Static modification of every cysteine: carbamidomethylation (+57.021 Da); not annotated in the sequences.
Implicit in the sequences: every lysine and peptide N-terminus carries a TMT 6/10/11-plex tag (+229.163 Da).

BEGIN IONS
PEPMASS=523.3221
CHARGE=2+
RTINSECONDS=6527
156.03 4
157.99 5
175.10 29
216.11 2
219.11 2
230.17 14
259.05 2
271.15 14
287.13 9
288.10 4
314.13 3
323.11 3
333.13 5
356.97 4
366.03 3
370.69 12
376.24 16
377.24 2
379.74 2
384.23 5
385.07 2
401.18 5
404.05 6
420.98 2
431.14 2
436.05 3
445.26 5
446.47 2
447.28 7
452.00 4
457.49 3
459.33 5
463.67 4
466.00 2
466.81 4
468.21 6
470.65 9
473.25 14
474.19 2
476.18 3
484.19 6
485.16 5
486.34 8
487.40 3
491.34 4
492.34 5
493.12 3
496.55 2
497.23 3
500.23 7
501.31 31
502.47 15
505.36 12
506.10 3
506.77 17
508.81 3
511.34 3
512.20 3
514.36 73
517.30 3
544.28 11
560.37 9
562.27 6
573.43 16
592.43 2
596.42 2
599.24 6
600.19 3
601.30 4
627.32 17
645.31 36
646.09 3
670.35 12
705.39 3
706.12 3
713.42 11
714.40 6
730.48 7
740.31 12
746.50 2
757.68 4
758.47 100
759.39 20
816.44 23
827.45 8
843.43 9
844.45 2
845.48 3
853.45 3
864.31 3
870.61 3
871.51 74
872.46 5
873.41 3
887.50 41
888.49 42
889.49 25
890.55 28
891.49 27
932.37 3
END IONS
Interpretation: GWATLLR, probability 99%
Modifications: only the fixed ones; Molecular formula: C46[13C]4H81N12[15N]O11; Intensity explained: 43%; Bond coverage: 6 of 6; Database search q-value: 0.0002; Species: Homo sapiens; Residues the ladder does not order: none
Ions assigned: 175.10 = y1 | 401.18 = y3 | 573.43 = y5 | 759.39 = y6 | 287.13 = b1 | 473.25 = b2 | 544.28 = b3 | 645.31 = b4 | 758.47 = b5 | 871.51 = b6 | 271.15 = y2-17 | 384.23 = y3-17 | 627.32 = b4-18 | 740.31 = b5-18 | 853.45 = b6-18 | 445.26 = a2 | 514.36 = parent-18^2 | 474.19 = b2 M+1 | 872.46 = b6 M+1

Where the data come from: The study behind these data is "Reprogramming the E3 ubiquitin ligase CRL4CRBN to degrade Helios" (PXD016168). Taxonomy: Homo sapiens. Proteins were proteolysed with trypsin. Recorded with CID fragmentation (instrument: Orbitrap Fusion Lumos). Fragment tolerance: 0.5 m/z.